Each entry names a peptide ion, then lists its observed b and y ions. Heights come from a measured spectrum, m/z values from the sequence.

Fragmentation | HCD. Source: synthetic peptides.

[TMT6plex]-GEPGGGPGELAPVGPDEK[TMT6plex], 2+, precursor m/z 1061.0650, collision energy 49
287.192;71 b1+
376.276;33 y1+
416.234;100 b2+
505.318;45 y2+
513.287;14 b3+
570.308;21 b4+
627.330;23 b5+
684.351;43 b6+
717.398;12 y4+
774.419;22 y5+
781.404;4 b7+
838.426;16 b8+
873.488;4 y6+
967.468;37 b9+
970.541;6 y7+
1080.552;7 b10+

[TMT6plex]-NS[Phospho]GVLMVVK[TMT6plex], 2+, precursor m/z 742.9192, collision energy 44
344.213;47 b1+
376.276;100 y1+
475.344;48 y2+
574.413;23 y3+
667.301;8 b4+
705.453;18 y4+
780.385;6 b5+
818.537;16 y5+
911.426;3 b6+
974.627;5 y7+

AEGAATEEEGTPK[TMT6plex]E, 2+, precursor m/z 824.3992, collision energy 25
258.108;12 b3+
329.146;8 b4+
400.183;10 b5+
501.230;7 b6+
602.371;100 y3+
630.273;17 b7+
703.419;14 y4+
759.316;10 b8+
760.440;56 y5+
888.358;12 b9+
889.483;24 y6+
1018.525;21 y7+
1046.427;19 b11+
1147.568;14 y8+
1248.616;13 y9+

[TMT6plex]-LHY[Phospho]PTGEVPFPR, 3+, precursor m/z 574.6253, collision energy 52
175.119;25 y1+
210.124;2 y3++
240.660;18 b2++
258.650;1 y4++
272.172;24 y2+
343.254;100 b1+
362.175;13 b3++
419.240;6 y3+
480.313;59 b2+
500.267;1 y9++
516.293;22 y4+
615.361;7 y5+
723.343;6 b3+
801.425;3 y7+
902.473;2 y8+

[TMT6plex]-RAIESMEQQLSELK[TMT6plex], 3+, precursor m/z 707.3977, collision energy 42
193.639;4 b1++
285.700;2 b3++
350.221;25 b4++
376.276;100 y1+
386.271;12 b1+
393.737;30 b5++
457.308;5 b2+
459.257;19 b6++
489.360;67 y2+
523.779;63 b7++
570.393;4 b3+
587.808;58 b8++
618.402;25 y3+
651.837;28 b9++
699.435;14 b4+
705.434;76 y4+
708.379;3 b10++
786.467;11 b5+
818.518;23 y5+
917.508;10 b6+
946.577;4 y6+
1046.550;26 b7+
1174.609;9 b8+
1302.667;2 b9+

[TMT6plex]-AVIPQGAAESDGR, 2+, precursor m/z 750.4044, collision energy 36
175.119;14 y1+
232.140;84 y2+
301.207;51 b1+
347.167;4 y3+
400.276;100 b2+
434.199;15 y4+
494.228;3 y10++
513.360;75 b3+
563.242;2 y5+
634.279;4 y6+
705.316;2 y7+
738.471;5 b5+
762.338;8 y8+
795.493;3 b6+
866.530;5 b7+
937.567;3 b8+
987.449;87 y10+
1066.609;3 b9+
1100.533;19 y11+
1199.601;14 y12+
1268.668;8 b11+

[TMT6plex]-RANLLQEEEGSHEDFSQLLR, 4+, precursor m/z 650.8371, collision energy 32
175.119;56 y1+
229.158;2 b2++
286.179;10 b3++
288.203;17 y2+
342.721;12 b4++
386.271;5 b1+
399.263;24 b5++
401.287;15 y3+
463.293;27 b6++
504.261;2 y8++
527.814;34 b7++
529.346;22 y4+
531.944;39 b12+++
572.791;44 y9++
574.958;61 b13+++
592.335;56 b8++
613.301;85 b14+++
616.378;51 y5+
644.818;24 y11++
656.857;56 b9++
662.324;7 b15+++
684.435;5 b4+
685.367;56 b10++
691.334;7 b16+++
709.339;5 y12++
728.883;100 b11++
763.446;51 y6+
797.413;5 b12++
878.473;66 y7+
1007.516;54 y8+
1144.575;5 y9+

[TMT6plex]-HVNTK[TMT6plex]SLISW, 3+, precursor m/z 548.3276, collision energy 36
184.118;2 b1++
205.097;37 y1+
233.652;3 b2++
290.674;20 b3++
292.129;38 y2+
367.229;37 b1+
466.298;14 b2+
519.827;25 b5++
563.343;84 b6++
580.340;7 b3+
619.885;100 b7++
676.427;29 b8++
681.388;2 b4+
719.943;13 b9++
1063.635;2 y7+

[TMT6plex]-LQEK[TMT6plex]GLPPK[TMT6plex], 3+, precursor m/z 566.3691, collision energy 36
237.168;3 y2++
285.694;16 y3++
343.254;16 b1+
376.276;45 y1+
471.313;6 b2+
473.328;36 y2+
479.310;10 b4++
507.821;40 b5++
549.376;16 y6++
564.363;100 b6++
570.381;99 y3+
600.355;11 b3+
612.889;8 b7++
613.897;9 y7++
661.416;1 b8++
677.927;20 y8++
683.465;4 y4+
740.487;9 y5+
1014.635;9 b5+
1127.719;22 b6+

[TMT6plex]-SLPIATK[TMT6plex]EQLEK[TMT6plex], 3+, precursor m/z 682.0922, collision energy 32
317.202;17 b1+
430.286;50 b2+
649.908;17 b8++
667.408;17 y7++
807.995;100 y10++
835.000;17 b11++

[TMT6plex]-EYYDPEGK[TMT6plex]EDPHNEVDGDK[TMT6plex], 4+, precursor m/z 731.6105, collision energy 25
376.276;2 y1+
548.324;4 y3+
571.786;2 y8++
620.312;88 y9++
640.312;2 b12+++
663.351;7 y4+
678.327;3 b13+++
708.692;23 y15+++
721.341;7 b14+++
754.364;5 b15+++
762.419;4 y5+
792.706;3 b16+++
800.366;16 b4+
801.389;5 y17+++
842.909;100 b10++
891.462;2 y6+
959.965;1 b12++
1005.505;4 y7+

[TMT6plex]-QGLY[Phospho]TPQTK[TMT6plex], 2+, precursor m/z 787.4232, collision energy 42
358.229;84 b1+
376.276;84 y1+
415.250;60 b2+
477.323;49 y2+
528.334;54 b3+
605.382;10 y3+
702.435;100 y4+
771.364;35 b4+
803.482;17 y5+
872.412;13 b5+
1046.512;4 y6+
1216.618;7 y8+